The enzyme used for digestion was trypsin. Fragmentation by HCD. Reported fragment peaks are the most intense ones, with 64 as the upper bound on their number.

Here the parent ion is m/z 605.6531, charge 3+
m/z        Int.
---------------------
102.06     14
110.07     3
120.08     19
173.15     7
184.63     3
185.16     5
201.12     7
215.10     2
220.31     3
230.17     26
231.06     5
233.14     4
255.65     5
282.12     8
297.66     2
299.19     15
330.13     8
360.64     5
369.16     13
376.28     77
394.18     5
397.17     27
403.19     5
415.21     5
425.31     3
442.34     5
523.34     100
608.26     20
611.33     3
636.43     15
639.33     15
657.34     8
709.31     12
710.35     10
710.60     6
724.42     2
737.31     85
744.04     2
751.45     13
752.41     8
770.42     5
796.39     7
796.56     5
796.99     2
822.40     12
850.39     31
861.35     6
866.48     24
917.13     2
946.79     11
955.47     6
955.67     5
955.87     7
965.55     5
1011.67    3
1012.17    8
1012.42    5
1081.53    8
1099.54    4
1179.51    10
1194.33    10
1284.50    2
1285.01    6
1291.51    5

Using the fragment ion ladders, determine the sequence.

Since the precursor at m/z 605.6531 has charge 3+, its neutral mass is 1813.937 Da.

Series: y; read from: C-terminus; start: water plus a proton (19.018):
y1 376.28: +357.26 = K(+229.16)
y2 523.34: +147.06 = F
y3 636.43: +113.09 = L/I
y4 751.45: +115.02 = D
y5 866.48: +115.03 = D
y6 965.55: +99.07 = V
From the final y ion to the whole peptide (MH+): 849.39 = a gap (residues unknown)

Beginning at a proton (1.007), read the b ions from the N-terminus:
b1 397.17: +396.16 = S(+79.97) with the terminal +229.16
b3 608.26: +211.09 = a mass that would fit N + P
b4 737.31: +129.05 = E
b5 850.39: +113.08 = L/I
b? 1179.51: +329.12 = a gap (residues unknown)
From: last b ion; to: whole peptide (MH+ - H2O); difference: 617.42 = a gap (residues unknown)

Combined: [+229.1629]-S[+79.9663][211.09 Da]ELVDDLFK[+229.1629]. These steps give only the mass of each gap. L is written for L/I.

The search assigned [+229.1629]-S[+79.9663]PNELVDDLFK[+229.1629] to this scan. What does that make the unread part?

211.09: PN, 211.096 by calculation
The whole peptide comes to 1813.927 Da, against 1813.937 measured.

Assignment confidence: 0.99
Peak assignments: 523.34 y2+; 737.31 b4+; 376.28 y1+; 850.39 b5+; 397.17 b1+; 230.17 intact tag; 866.48 y5+; 608.26 b3+; 120.08 immonium F; 636.43 y3+; 639.33 b4-H3PO4+; 102.06 immonium E; 751.45 y4+; 709.31 a4+; 822.40 a5+; 1179.51 b8+; 330.13 int. VDD; 752.41 b5-H3PO4+; 1081.53 b8-H3PO4+; 231.06 int. DD; 965.55 y6+; 215.10 int. VD